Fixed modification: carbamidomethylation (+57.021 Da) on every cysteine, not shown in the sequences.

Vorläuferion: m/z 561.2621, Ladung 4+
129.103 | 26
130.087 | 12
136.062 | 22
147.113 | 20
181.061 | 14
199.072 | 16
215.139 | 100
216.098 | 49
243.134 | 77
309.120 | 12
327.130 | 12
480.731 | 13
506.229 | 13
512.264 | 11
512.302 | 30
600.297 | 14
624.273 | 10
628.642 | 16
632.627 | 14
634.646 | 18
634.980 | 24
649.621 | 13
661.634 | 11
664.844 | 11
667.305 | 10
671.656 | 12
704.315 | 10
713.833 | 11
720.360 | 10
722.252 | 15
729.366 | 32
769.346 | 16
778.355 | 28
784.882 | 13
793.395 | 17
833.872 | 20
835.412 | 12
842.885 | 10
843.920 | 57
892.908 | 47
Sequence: IESQTQEEVRDS[Phospho]KENIEK
Match confidence: 0.90
Close rivals: none found
PTMs: phosphorylation on S12
Chemical formula: C88H149N26O40P
Theoretical neutral mass: 2241.0162 Da
Mass error: +1.4 ppm
Bonds covered: 5 of 17
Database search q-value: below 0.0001
Species: Homo sapiens
Stretches of unproven order: I1-E2, S3-Q4, T5-Q6, E8-E17
Labelled peaks: {"y1": 147.113, "y11^2": 713.833, "y12^2": 778.355, "y14^2": 892.908, "y16^3": 667.305, "b2": 243.134, "y1-18": 129.103, "y1-17": 130.087, "y11-98^2": 664.844, "y12-98^2": 729.366, "y12-18^2": 769.346, "y13-98^2": 793.395, "y13-17^2": 833.872, "y14-98^2": 843.920, "a2": 215.139, "internal SQ": 216.098}

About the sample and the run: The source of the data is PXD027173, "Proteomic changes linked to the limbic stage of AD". The sample was prepared from Homo sapiens. The sample: material: brain tissue, entorhinal cortex; clinical group: Alzheimer's disease (Braak stage III-IV); extract: Fe(III)-IMAC phosphopeptide enrichment. Digested with trypsin. The mass spectrometer used was Q Exactive HF, with HCD as the fragmentation method.